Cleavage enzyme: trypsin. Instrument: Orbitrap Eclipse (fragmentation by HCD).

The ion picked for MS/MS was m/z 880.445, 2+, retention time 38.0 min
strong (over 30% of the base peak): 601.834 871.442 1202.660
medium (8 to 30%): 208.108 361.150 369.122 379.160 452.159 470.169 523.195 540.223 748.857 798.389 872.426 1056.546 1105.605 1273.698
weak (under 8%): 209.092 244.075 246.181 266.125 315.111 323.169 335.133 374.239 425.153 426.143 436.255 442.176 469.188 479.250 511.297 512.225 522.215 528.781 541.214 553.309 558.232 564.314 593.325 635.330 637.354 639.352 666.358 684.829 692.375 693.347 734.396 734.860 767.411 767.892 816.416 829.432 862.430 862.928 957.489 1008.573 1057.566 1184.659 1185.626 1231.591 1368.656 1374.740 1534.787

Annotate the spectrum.
y2: 246.18
y3: 374.24
y4: 511.30
y5: 639.35
y6: 767.41
y9: 1105.61
y9²⁺: 553.31
y10: 1202.66
y10²⁺: 601.83
y11: 1273.70
y11²⁺: 637.35
y12: 1374.74
y13: 1534.79
y13²⁺: 767.89
y14²⁺: 816.42
b5: 558.23
y10-NH3: 1185.63
y10-NH3²⁺: 593.33
b2-H2O: 208.11
b2-NH3: 209.09
b3-NH3: 369.12
b4-H2O: 469.19
b4-NH3: 470.17
b5-H2O: 540.22
b11-H2O: 1231.59
b12-H2O: 1368.66
b12-H2O²⁺: 684.83
b13-H2O²⁺: 748.86
b14-H2O²⁺: 798.39
precursor-H2O²⁺: 871.44
internal QH: 266.13
internal PPQ: 323.17
internal PPQL: 436.26
internal PPQLQ: 564.31
internal PPQLQQ: 692.38

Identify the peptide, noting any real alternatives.
QPC(+57.02)TAPPQLQQHQVK
Probability: 0.99

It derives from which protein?
Cornifin alpha (LOC100760951, A0A8C2LP27), residues 8 to 22; it is shared, with other genes numbering 2.